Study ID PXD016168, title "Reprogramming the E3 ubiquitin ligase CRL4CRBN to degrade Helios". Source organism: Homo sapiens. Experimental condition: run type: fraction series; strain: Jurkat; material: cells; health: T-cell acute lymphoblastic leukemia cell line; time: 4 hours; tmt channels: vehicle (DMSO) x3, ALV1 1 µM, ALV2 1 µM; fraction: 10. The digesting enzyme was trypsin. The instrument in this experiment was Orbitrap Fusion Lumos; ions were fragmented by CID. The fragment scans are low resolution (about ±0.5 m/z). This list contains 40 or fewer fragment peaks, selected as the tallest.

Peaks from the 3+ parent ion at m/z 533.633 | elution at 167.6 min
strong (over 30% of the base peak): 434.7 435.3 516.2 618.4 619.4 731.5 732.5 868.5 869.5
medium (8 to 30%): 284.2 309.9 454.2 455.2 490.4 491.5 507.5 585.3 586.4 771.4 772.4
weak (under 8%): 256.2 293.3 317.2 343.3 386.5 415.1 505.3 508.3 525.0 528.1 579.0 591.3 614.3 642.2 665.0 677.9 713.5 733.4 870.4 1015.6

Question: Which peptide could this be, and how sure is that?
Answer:
#1 [TMT6plex]-IFQIPWMHAAR (confidence 99%)

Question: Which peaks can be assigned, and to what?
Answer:
293.3  y5++
309.9  b3++
317.2  y3
343.3  b1
434.7  y7++
454.2  y4
490.4  b2
585.3  y5
618.4  b3
642.2  b8++
713.5  b4-H2O
731.5  b4
771.4  y6
868.5  y7